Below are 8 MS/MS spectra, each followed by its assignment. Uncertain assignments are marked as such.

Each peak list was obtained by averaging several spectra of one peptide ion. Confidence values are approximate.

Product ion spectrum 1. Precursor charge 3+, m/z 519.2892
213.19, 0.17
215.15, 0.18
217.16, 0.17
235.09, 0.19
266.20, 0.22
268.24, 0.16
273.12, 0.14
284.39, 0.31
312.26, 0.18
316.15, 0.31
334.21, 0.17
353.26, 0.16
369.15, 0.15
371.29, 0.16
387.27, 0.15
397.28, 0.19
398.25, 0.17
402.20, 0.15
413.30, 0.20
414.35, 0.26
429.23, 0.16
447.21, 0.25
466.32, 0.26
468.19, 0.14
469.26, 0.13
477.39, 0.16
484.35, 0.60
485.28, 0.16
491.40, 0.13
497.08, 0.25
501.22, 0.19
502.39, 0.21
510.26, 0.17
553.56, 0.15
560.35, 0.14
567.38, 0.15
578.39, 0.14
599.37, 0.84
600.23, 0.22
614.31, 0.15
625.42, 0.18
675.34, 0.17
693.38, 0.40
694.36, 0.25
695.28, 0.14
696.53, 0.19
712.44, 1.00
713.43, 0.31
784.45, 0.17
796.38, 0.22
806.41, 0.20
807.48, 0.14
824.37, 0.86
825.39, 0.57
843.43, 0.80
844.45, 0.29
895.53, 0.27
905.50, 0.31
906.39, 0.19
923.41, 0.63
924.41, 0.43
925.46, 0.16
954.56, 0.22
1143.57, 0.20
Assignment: VVITATQML[Label:13C(6)]DSMIK
Chance of being right: 90%
Alternative assignments: -
Modifications: a heavy SILAC label on L9 | Stretches of unproven order: V1-I3, T6-Q7, L9-K14
What each peak is: 712.44 y6 | 843.43 y7 +M | 1143.57 y10 +ATQ | 312.26 b3 +VVI | 413.30 b4 +T | 484.35 b5 +A | 466.32 b5-H2O | 567.38 b6-H2O | 696.53 b13-H2O²⁺ | 284.39 a3 | 485.28 b5 iso1

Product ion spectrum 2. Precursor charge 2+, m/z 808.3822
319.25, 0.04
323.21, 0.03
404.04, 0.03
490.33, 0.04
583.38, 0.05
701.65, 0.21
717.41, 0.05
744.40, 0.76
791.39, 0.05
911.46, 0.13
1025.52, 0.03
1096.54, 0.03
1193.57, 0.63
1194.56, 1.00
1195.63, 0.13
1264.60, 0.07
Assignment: VN[Deamidated]HAPANAQEHEAAR
Chance of being right: 99%
Alternative assignments: -
Modifications: deamidation on N2 | Stretches of unproven order: V1-N2, A8-E10, H11-R15
What each peak is: 583.38 y5 | 911.46 y8 +AQE | 1025.52 y9 +N | 1096.54 y10 +A | 1193.57 y11 +P | 1264.60 y12 +A | 701.65 y13²⁺ +H

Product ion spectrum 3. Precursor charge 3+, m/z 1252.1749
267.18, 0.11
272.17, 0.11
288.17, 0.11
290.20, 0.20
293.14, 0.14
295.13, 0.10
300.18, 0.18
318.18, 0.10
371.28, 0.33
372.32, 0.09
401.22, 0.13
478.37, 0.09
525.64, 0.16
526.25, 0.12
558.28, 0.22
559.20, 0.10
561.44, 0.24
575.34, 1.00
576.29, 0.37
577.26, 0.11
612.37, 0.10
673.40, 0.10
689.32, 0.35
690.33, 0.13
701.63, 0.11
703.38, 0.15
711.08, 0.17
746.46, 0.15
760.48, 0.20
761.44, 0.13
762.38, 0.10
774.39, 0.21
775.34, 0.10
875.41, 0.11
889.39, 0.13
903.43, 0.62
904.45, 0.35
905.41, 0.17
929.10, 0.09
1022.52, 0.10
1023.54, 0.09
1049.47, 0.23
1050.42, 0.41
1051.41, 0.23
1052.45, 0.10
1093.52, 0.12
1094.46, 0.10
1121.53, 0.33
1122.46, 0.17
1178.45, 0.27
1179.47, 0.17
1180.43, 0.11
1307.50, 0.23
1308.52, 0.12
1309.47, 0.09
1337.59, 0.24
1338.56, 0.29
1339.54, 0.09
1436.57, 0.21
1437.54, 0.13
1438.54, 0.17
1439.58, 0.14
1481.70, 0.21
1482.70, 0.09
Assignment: RVDTC[Carbamidomethyl]AAEFATDTAYMYSTYEEEC[Carbamidomethyl]EAN[Deamidated]PSTDR
Chance of being right: 99%
Alternative assignments: -
Modifications: carbamidomethylation on C5, carbamidomethylation on C24 and deamidation on N27 | Stretches of unproven order: R1-D3, T4-A6, F9-A10, T11-D12, A14-Y20, C24-A26, S29-T30, D31-R32
What each peak is: 290.20 y2 +DR | 478.37 y4 +ST | 575.34 y5 +P | 288.17 y5²⁺ | 690.33 y6 +N[Deamidated] | 1050.42 y9 +C[Carbamidomethyl]EA | 1179.47 y10 +E | 1308.52 y11 +E | 1437.54 y12 +E | 371.28 b3 +RVD | 703.38 b6 +TC[Carbamidomethyl]A | 774.39 b7 +A | 903.43 b8 +E | 1121.53 b10 +FA | 561.44 b10²⁺ | 1337.59 b12 +TD | 1438.54 b13 +T | 272.17 y2-H2O | 558.28 y5-NH3 | 875.41 a8 | 1022.52 a9 | 1093.52 a10 | 1481.70 a14 | 525.64 y9²⁺ or b9²⁺ | 372.32 b3 iso1 | 559.20 y5-NH3 iso1 | 576.29 y5 iso1 | 775.34 b7 iso1 | 904.45 b8 iso1 | 1051.41 y9 iso1 | 1122.46 b10 iso1 | 1180.43 y10 iso1 | 1309.47 y11 iso1 | 1439.58 b13 iso1

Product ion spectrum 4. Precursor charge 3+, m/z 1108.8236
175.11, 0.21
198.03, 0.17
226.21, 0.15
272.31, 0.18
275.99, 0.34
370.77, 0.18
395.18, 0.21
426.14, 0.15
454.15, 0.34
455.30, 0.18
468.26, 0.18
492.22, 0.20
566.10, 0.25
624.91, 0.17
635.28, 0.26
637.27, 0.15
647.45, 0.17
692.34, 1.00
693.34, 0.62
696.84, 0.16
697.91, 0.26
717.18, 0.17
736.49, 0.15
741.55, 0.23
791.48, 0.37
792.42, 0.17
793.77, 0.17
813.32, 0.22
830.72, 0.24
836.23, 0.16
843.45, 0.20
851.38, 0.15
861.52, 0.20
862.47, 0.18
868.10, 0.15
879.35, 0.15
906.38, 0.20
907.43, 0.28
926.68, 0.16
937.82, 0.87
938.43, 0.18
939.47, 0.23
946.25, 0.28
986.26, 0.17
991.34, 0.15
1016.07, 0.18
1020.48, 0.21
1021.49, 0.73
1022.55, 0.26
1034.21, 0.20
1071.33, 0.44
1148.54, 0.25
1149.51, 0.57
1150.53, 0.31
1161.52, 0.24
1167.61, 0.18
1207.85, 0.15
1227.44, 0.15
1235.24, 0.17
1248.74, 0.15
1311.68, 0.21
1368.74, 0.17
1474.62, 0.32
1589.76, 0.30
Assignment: SEQNTSSYSAEPQLDVNYYQNDVGPFDTR
Chance of being right: 90%
Alternative assignments: -
Modifications: none | Stretches of unproven order: S1-E11, P12-N17, P25-D27
What each peak is: 175.11 y1 +R | 275.99 y2 +T | 635.28 y5 +PFD | 692.34 y6 +G | 791.48 y7 +V | 906.38 y8 +D | 454.15 y8²⁺ | 1020.48 y9 +N | 1148.54 y10 +Q | 1311.68 y11 +Y | 1474.62 y12 +Y | 1071.33 y18²⁺ | 717.18 b7-NH3 | 879.35 b8-H2O | 792.42 y7 iso1

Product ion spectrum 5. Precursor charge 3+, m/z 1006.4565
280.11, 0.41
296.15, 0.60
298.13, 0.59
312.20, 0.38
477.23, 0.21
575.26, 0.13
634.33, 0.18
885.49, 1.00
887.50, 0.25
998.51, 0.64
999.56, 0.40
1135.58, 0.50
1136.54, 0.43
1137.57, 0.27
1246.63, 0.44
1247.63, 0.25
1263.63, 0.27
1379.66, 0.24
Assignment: YMQGQVTADVSQMAEDQHLLAAHC[Carbamidomethyl]DAK
Chance of being right: 60%
Alternative assignments: -
What each peak is: 885.49 y8 | 998.51 y9 +L | 1135.58 y10 +H | 1263.63 y11 +Q | 1246.63 y11-NH3 | 999.56 y9 iso1 | 1136.54 y10 iso1 | 1247.63 y11-NH3 iso1

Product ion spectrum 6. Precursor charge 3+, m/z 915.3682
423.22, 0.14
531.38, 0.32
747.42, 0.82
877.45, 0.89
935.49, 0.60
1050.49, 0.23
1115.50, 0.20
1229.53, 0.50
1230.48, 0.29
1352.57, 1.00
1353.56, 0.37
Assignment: VDTHNFYGTDSDYDDSTTDTATM[Oxidation]R
Chance of being right: 60%
Alternative assignments: -
What each peak is: 423.22 y3 +TM[Oxidation]R | 1229.53 y11 | 877.45 b7 | 1352.57 b12 | 1230.48 y11 iso1 | 1353.56 b12 iso1

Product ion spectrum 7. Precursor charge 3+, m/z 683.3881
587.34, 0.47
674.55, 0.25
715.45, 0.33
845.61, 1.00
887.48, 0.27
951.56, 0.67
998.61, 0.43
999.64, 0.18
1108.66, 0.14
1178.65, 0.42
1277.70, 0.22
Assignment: RPILVN[Deamidated]GAEVGAVIASPVER
Chance of being right: 90%
Alternative assignments: -
Modifications: deamidation on N6 | Stretches of unproven order: R1-E9, G11-A12, I14-A15, S16-R20
What each peak is: 587.34 y5 | 998.61 y10 | 951.56 b9 | 1178.65 b12 +VGA | 1277.70 b13 +V | 999.64 y10 iso1

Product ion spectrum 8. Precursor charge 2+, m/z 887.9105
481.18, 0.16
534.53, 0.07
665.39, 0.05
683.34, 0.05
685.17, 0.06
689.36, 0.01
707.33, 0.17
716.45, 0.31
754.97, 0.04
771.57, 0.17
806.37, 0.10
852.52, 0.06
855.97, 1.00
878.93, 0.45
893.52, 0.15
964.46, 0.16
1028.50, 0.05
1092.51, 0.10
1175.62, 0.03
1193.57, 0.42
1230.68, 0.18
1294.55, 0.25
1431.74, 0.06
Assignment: SQQHTTQASGQGM[Oxidation]LER
Chance of being right: 90%
Alternative assignments: -
Modifications: oxidation on M13 | Stretches of unproven order: S1-Q3, G10-R16
What each peak is: 806.37 y7 | 893.52 y8 +S | 964.46 y9 +A | 1092.51 y10 +Q | 1193.57 y11 +T | 1294.55 y12 +T | 1431.74 y13 +H | 716.45 y13²⁺ | 481.18 b4 | 683.34 b6 +TT | 1175.62 y11-H2O | 707.33 y13-H2O²⁺ | 771.57 y14-H2O²⁺ | 665.39 b6-H2O | 878.93 parent-H2O²⁺

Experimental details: Taxon: Escherichia coli. For these spectra the fragmentation method was HCD. Expect fragment mass errors of up to 0.5 m/z.